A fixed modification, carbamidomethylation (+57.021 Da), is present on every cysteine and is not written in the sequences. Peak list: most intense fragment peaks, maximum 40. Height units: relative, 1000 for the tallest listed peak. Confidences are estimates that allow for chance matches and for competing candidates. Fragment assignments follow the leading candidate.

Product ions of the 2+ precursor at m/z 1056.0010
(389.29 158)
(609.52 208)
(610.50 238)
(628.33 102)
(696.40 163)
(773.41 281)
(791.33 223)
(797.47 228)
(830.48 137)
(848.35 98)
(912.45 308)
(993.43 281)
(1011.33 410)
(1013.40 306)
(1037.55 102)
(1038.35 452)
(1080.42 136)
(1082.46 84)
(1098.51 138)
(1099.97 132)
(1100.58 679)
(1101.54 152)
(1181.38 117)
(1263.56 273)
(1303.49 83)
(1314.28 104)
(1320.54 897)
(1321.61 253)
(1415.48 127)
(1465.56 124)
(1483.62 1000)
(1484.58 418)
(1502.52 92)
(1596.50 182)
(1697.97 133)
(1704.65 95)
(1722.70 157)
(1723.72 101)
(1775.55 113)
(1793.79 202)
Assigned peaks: 389.29 y4, 609.52 y6 +GY, 696.40 y7 +S, 797.47 y8 +T, 912.45 y9 +D, 1013.40 y10 +T, 1100.58 y11 +S, 1263.56 y12 +Y, 1320.54 y13 +G, 1483.62 y14 +Y, 1596.50 y15 +I, 1697.97 y16 +T, 628.33 b6, 791.33 b7 +Y, 848.35 b8 +G, 1011.33 b9 +Y, 1098.51 b10 +S, 1415.48 b13 +TDT, 1502.52 b14 +S, 1722.70 b16 +GY, 1793.79 b17 +A, 1082.46 y11-H2O, 1303.49 y13-NH3, 1465.56 y14-H2O, 610.50 b6-H2O, 773.41 b7-H2O, 830.48 b8-H2O, 993.43 b9-H2O, 1080.42 b10-H2O, 1181.38 b11-H2O, 1704.65 b16-H2O, 1101.54 y11 13C, 1321.61 y13 13C, 1484.58 y14 13C, 1723.72 b16 13C
Candidate: TAQLTIYGYSTDTSGYAGNK
Confidence in the match: almost certain, 99%
Not ruled out: none
Modifications: none; Precursor mass error: +0.9 ppm; Intensity explained: 90%; Backbone bonds with an ion: 13 of 19; Measured neutral mass: 2109.987 Da; Order not fixed by the main ion series: T1-L4, G15-Y16, G18-K20

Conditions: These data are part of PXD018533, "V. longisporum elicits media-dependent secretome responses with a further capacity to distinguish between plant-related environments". In terms of species, the sample is from Verticillium longisporum. Conditions of this sample: strain: Vl43; material: culture supernatant (exoproteome); medium: simulated xylem medium; time: 4 days in test medium after 4 days pre-culture. The peptides come from proteins digested with trypsin. Mass spectrometer: LTQ Orbitrap Velos. Fragmentation method: CID. Low-resolution MS/MS; allow 0.5 m/z on fragment masses.